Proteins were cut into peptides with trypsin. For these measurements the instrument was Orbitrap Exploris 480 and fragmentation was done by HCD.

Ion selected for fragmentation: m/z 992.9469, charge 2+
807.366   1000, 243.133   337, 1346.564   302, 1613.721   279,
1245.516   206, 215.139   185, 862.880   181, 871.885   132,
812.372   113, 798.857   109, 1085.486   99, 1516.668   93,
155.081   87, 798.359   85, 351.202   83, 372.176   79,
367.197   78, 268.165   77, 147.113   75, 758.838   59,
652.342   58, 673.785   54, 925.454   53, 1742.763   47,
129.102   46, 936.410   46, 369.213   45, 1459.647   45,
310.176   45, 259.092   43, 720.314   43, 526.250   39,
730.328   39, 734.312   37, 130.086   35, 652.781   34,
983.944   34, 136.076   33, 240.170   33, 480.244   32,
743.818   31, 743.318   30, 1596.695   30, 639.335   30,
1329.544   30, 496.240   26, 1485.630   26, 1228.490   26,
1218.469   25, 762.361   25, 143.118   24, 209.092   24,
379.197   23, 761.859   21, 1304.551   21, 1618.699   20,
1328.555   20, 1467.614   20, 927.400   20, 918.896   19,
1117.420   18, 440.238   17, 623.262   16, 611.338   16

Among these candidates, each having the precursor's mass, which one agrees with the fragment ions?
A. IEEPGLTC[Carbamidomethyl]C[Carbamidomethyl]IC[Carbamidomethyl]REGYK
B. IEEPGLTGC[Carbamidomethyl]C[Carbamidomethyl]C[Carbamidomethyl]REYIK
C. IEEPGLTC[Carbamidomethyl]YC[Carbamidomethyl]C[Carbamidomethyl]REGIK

A
Series b and y, matched ions: 26 for A, 18 for B and 19 for C.

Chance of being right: 0.99
Identified fragments: y1-H2O at 129.102, y1-NH3 at 130.086, imm. Y at 136.076, y1 at 147.113, internal PG at 155.081, a2 at 215.139, b2 at 243.133, internal EE at 259.092, internal PGL at 268.165, y2 at 310.176, y3 at 367.197, internal PGLT at 369.213, b3 at 372.176, y4 at 496.240, b5 at 526.250, a6 at 611.338, y9++ at 623.262, b6 at 639.335, y5 at 652.342, y10++ at 673.785, y11++ at 730.328, y12++ at 758.838, y13-H2O++ at 798.359, y13-NH3++ at 798.857, y13++ at 807.366, y6 at 812.372, y14-H2O++ at 862.880, y14++ at 871.885, y7 at 925.454, y15-H2O++ at 927.400, y15++ at 936.410, prec-H2O++ at 983.944, y8 at 1085.486, y9-NH3 at 1228.490, y9 at 1245.516, y10-H2O at 1328.555, y10-NH3 at 1329.544, y10 at 1346.564, y11 at 1459.647, y12 at 1516.668, y13-NH3 at 1596.695, y13 at 1613.721, b13 at 1618.699, y14 at 1742.763